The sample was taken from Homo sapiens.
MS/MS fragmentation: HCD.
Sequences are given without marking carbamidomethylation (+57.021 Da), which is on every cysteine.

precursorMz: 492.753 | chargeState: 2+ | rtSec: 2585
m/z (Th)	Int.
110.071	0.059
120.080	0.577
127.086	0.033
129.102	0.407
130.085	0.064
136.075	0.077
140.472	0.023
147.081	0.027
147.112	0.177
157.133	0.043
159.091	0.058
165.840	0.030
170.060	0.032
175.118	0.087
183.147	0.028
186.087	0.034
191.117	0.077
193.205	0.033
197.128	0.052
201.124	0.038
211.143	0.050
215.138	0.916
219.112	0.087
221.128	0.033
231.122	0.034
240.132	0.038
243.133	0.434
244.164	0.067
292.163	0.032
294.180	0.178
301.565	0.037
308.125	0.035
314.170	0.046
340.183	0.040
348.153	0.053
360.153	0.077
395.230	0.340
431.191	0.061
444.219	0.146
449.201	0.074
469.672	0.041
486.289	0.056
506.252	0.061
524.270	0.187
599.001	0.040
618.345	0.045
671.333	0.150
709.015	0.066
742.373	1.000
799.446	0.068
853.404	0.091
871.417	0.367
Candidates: {"LEAFETFK": 0.99}
Molecular formula: C47H69N9O14
Calculated monoisotopic mass: 983.4964 Da
Bond coverage: 7 of 7
Organism: Homo sapiens
Observed mass: 983.491 Da
Residues the ladder does not order: none
Identified fragments:
mz,ion
742.373,y6
215.138,a2
120.080,imm F
243.133,b2
129.102,y1-H2O
871.417,y7
395.230,y3
524.270,y4
294.180,y2
147.112,y1
671.333,y5
853.404,y7-H2O
219.112,int(AF)
191.117,int(AF-CO)
449.201,int(AFET)
130.085,y1-NH3
348.153,int(EAF)
314.170,b3